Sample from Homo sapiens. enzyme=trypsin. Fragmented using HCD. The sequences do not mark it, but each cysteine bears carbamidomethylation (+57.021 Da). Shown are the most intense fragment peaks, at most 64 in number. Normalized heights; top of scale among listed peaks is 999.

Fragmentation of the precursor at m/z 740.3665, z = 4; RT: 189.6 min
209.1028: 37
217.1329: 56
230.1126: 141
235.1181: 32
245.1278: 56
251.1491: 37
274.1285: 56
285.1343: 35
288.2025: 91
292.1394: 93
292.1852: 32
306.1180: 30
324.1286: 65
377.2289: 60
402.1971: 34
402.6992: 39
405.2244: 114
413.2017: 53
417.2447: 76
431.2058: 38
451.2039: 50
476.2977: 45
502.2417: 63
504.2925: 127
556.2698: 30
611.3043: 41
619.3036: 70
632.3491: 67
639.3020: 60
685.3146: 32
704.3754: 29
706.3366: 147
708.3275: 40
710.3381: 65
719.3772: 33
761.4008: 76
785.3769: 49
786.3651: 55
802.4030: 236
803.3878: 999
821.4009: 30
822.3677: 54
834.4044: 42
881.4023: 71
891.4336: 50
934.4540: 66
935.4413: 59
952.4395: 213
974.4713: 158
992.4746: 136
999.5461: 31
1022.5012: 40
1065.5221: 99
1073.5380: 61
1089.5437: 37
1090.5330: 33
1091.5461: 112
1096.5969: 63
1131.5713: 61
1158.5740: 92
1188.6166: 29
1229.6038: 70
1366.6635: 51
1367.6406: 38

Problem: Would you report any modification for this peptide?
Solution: Yes. What should be reported: deamidation on Q26.

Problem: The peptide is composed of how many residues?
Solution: It contains 28 residues.

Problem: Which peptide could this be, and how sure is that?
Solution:
* GPHLVQSDGTVPFWAHAGNAIPSSDQ(deam)IR: 99%

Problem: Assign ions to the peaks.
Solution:
| m/z | ion |
|---|---|
| 803.39 | y7 |
| 974.47 | b10-H2O |
| 706.34 | y6 |
| 992.47 | b10 |
| 504.29 | b5 |
| 405.22 | b4 |
| 1091.55 | b11 |
| 292.14 | b3 |
| 1158.57 | y11 |
| 288.20 | y2 |
| 417.24 | y3 |
| 1229.60 | y12 |
| 619.30 | y5 |
| 632.35 | b6 |
| 934.45 | y17 2+ |
| 710.34 | internal PFWAHA |
| 502.24 | internal PFWA |
| 1073.54 | b11-H2O |
| 639.30 | internal PFWAH |
| 377.23 | a4 |
| 274.13 | b3-H2O |
| 217.13 | internal PF-CO |
| 245.13 | internal PF |
| 786.37 | y7-NH3 |
| 1366.66 | y13 |
| 891.43 | b9 |
| 785.38 | y7-H2O |
| 476.30 | a5 |
| 834.40 | b8 |
| 431.21 | internal PFW |
| 209.10 | internal AH |
| 251.15 | internal HL |
| 402.20 | y7 2+ |
| 719.38 | b7 |
| 235.12 | internal PH |

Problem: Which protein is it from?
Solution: Protein ERGIC-53 (LMAN1, P49257), residues 54 to 81.